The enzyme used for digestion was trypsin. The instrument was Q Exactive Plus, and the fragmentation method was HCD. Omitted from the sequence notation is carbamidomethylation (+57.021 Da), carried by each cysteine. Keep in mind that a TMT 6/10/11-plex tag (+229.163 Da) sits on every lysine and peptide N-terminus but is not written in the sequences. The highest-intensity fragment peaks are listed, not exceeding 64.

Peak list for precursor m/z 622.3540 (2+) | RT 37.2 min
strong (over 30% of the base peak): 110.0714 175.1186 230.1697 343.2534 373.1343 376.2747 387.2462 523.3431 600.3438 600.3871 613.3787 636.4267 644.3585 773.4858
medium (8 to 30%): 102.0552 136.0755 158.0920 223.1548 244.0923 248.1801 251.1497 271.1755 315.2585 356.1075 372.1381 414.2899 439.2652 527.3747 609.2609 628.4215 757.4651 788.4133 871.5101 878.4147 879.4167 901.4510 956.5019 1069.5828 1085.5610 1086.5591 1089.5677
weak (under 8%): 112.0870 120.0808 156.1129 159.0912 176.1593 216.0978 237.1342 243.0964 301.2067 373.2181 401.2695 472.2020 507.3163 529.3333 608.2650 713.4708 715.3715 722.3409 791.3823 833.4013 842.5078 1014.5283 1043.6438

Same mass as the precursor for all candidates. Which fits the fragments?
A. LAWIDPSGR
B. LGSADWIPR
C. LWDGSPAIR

C, namely LWDGSPAIR.

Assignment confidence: firm, 99%
Peak identities:
mz,ion
175.12,y1
600.34,y6
715.37,y7
901.45,y8
343.25,b1
529.33,b2
644.36,b3
788.41,b5
956.50,b7
1069.58,b8
158.09,y1-NH3
271.18,y2-NH3
439.27,y4-NH3
315.26,a1
112.09,imm. R-NH3
159.09,imm. W
230.17,intact tag